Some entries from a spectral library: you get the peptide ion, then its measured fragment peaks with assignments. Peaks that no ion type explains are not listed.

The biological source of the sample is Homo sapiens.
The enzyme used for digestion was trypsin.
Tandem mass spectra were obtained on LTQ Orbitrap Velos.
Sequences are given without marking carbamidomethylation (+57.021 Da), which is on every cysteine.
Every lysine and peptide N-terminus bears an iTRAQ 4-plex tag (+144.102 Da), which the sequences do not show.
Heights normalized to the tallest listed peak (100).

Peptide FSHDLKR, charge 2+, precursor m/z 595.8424
110.071	18	imm(H)
112.087	8	imm(R-NH3)
157.108	8	y1-H2O
158.092	11	y1-NH3
175.119	93	y1
197.103	5	internal SH-CO
225.097	11	internal SH
253.093	13	internal HD
264.182	21	a1
292.178	29	b1
322.115	3	internal SHD-H2O
340.125	16	internal SHD
351.215	5	a2
361.200	3	b2-H2O
379.211	9	b2
386.287	10	internal LK
406.745	8	y5(2+)
430.289	11	y2-NH3
447.316	12	y2
450.260	3	y6(2+)
488.274	19	a3
498.256	4	b3-H2O
501.316	12	internal DLK
508.792	5	b6(2+)
516.268	7	b3
543.373	20	y3-NH3
560.399	100	y3
587.337	4	precursor-NH3(2+)
613.281	4	b4-H2O
631.295	44	b4
638.374	7	internal HDLK
658.402	14	y4-NH3
675.426	27	y4
716.386	3	a5
744.376	4	b5
795.465	6	y5-NH3
812.486	18	y5
881.506	7	y6-H2O
882.494	8	y6-NH3
899.517	45	y6
How sure: 0.90

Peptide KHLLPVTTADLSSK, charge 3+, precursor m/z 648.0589
110.071	23	imm(H)
169.133	53	internal PV-CO
173.092	5	internal TA
185.092	8	internal TT-H2O
197.128	26	internal PV
201.124	7	internal VT
203.102	5	internal TT
277.686	24	b2(2+)
280.165	15	internal PVT-H2O
288.118	5	internal TAD
291.214	33	y1
298.175	10	internal PVT
334.228	22	b3(2+)
378.246	30	y2
389.167	4	internal TTAD
390.770	100	b4(2+)
417.303	10	b1
439.297	18	b5(2+)
447.268	8	y3-H2O
465.278	92	y3
488.830	36	b6(2+)
524.289	10	y9-H2O(2+)
526.369	6	a2
530.348	26	b7-H2O(2+)
539.353	6	b7(2+)
554.364	39	b2
560.352	4	y4-H2O
572.818	6	y10-H2O(2+)
578.362	66	y4
580.870	15	b8-H2O(2+)
581.821	7	y10(2+)
585.288	14	internal PVTTAD
589.878	4	b8(2+)
616.390	8	b9-H2O(2+)
639.455	12	a3
667.448	56	b3
682.910	23	b10(2+)
693.389	64	y5
752.536	13	a4
764.422	38	y6
780.532	94	b4
865.472	26	y7
966.523	20	y8
1162.635	12	y10
How sure: 0.99

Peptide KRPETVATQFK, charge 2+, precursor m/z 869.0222
120.081	9	imm(F)
291.216	100	y1
438.286	66	y2
500.317	10	b6(2+)
535.833	15	b7(2+)
548.335	12	y3-H2O
549.318	32	y3-NH3
556.384	22	b2-NH3
566.343	9	y3
573.410	23	b2
577.354	17	b8-H2O(2+)
650.387	12	b9(2+)
667.393	21	y4
738.430	15	y5
799.506	10	b4
860.513	14	precursor-NH3(2+)
1164.645	10	y9
How sure: 0.99